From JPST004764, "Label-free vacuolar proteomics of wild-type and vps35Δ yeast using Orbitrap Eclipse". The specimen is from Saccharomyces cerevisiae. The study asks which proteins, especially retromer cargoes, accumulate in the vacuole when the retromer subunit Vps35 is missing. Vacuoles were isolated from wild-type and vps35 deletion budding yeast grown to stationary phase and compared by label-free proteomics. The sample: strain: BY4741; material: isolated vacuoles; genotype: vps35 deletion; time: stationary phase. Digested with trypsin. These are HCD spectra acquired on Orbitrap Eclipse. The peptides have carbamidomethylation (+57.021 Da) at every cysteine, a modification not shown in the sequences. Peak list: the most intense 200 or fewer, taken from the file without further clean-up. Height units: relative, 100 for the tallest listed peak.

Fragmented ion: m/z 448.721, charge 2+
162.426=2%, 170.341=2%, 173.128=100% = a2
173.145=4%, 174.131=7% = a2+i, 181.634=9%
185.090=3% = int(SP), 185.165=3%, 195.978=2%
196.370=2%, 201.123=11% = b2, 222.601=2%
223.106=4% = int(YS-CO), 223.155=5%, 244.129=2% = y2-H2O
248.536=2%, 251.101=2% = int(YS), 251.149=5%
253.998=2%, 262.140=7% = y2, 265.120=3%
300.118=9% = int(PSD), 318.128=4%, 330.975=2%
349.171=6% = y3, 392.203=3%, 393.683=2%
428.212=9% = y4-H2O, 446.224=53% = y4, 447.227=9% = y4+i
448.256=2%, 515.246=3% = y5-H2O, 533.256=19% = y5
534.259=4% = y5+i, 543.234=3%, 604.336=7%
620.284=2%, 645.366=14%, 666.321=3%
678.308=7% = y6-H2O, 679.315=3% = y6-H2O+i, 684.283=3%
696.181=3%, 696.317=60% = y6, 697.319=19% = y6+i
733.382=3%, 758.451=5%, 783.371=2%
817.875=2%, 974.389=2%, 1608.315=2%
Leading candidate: SIYSPSDK
Posterior probability: 99%
Elemental formula: C39H61N9O15
Theoretical neutral mass: 895.4287 Da
Matched intensity: 77%
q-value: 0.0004
Species: Saccharomyces cerevisiae